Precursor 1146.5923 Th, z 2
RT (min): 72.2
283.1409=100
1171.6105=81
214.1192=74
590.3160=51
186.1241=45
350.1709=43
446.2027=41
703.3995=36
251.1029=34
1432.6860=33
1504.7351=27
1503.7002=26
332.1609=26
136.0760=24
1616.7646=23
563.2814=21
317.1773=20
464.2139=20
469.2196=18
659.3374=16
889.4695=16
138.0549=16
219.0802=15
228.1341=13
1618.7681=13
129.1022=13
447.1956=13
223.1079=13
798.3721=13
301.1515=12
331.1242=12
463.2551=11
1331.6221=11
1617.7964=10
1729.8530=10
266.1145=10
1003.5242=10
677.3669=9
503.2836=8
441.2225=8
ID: NVSYVLLATC[+57.0215]PANWLSENIK
Estimated confidence: 99%
PTMs: carbamidomethylation on C10; Precursor error: +3.5 ppm; Explained intensity: 82%; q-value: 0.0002; Order taken from the database: N1-V2, P11-A12, E17-K20
Interpreted peaks: y(1)-H2O at 129.10; Y immonium at 136.08; a(2) at 186.12; b(2) at 214.12; int SY-CO at 223.11; int NI at 228.13; int SY at 251.10; b(3)-H2O at 283.14; b(3) at 301.15; int SEN at 331.12; int VSY-H2O at 332.16; int VSY at 350.17; b(4)-H2O at 446.20; b(4)-NH3 at 447.20; int SYVL at 463.26; b(4) at 464.21; int PANW at 469.22; y(4) at 503.28; b(5) at 563.28; y(5) at 590.32; b(6)-NH3 at 659.34; y(6) at 703.40; y(7) at 889.47; y(8) at 1003.52; y(10) at 1171.61; y(11) at 1331.62; y(12) at 1432.69; y(13) at 1503.70

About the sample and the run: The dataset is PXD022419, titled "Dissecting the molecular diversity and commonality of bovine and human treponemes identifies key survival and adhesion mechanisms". Sample conditions: organism: Treponema pedis; material: cell pellet. enzyme=trypsin. The instrument in this experiment was Q Exactive.